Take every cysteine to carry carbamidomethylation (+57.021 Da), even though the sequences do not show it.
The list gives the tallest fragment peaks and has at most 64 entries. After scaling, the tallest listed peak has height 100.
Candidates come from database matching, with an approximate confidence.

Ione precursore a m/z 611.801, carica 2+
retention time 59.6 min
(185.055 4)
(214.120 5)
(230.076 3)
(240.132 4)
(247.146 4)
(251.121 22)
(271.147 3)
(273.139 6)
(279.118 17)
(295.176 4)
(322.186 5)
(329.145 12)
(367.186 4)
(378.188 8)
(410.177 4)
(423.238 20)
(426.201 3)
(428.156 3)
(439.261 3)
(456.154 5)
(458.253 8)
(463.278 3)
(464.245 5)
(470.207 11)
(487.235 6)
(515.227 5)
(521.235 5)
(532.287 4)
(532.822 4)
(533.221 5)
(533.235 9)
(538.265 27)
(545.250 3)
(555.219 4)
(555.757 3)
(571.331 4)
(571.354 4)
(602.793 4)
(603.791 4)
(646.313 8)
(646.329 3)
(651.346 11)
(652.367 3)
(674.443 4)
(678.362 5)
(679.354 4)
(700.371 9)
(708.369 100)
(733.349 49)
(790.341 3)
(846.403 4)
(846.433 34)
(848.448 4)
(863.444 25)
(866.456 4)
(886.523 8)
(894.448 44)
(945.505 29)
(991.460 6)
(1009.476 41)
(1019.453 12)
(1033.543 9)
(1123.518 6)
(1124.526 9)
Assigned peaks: 322.186 (y2); 423.238 (y3); 538.265 (y4); 651.346 (y5); 708.369 (y6); 894.448 (y7); 1009.476 (y8); 1123.518 (y9); 214.120 (b2); 329.145 (b3); 515.227 (b4); 521.235 (y4-17); 991.460 (y8-18); 555.219 (b5-17); 602.793 (prec-18^2); 230.076 (internal ND)
Proposed sequence: VNDWGLDTFR
Confidence in the match: 99%
Close rivals: none found
Mods: none; Chemical formula: C55H79N15O17; Explained intensity: 43%; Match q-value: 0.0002; Neutral mass: 1221.587 Da; Stretches of unproven order: F9-R10

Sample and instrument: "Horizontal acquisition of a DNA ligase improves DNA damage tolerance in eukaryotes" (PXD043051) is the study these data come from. The sample derives from Adineta vaga. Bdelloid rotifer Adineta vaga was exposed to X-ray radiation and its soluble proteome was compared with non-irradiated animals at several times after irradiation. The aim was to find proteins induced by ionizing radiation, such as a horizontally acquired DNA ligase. Sample conditions: material: whole animal soluble protein extract. The protease used was trypsin. Instrument | timsTOF Pro.